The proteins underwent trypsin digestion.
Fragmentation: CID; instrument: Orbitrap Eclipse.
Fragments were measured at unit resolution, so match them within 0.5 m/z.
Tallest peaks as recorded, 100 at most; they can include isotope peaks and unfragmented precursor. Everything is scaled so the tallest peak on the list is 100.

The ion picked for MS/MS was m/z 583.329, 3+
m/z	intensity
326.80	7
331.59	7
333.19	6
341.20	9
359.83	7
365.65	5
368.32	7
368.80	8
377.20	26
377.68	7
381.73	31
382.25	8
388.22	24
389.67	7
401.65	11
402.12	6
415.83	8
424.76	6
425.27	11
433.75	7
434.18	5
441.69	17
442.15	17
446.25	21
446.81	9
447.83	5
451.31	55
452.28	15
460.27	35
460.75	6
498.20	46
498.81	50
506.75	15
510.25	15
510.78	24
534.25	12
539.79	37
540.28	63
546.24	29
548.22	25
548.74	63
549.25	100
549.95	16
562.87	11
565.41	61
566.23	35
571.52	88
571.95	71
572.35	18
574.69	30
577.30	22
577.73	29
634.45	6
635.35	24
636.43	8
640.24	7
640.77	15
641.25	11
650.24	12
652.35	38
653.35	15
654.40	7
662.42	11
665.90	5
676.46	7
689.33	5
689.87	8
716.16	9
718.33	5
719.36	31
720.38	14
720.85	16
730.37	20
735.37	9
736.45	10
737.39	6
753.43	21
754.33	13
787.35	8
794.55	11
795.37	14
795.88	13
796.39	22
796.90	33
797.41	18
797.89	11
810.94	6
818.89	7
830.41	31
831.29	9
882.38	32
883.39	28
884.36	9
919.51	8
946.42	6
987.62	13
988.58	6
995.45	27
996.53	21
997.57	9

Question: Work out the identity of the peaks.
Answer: y1 (451.31), y2 (565.41), y3 (652.35), y3^2 (326.80), y4 (753.43), y5^2 (433.75), b4 (719.36), b5 (882.38), b5^2 (441.69), b6 (995.45), b6^2 (498.20), b7^2 (549.25), y3-H2O (634.45), y3-NH3 (635.35), y4-H2O (735.37), b7-H2O^2 (539.79), y1 iso1 (452.28), y3-NH3 iso1 (636.43), y3 iso1 (653.35), b4 iso1 (720.38), y4 iso1 (754.33), b6 iso1 (996.53)

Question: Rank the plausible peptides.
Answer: (tmtpro)-AVEDYLTSNK(tmtpro)
Certainty: 99%

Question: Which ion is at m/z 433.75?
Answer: m/z 433.75 is y5^2: the last 5 residues (LTSNK), charge 2+.

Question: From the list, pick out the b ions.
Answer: b4, b5, b6 and b7.

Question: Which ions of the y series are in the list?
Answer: y1, y2, y3, y4 and y5.

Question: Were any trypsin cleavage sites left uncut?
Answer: Missed cleavages: none.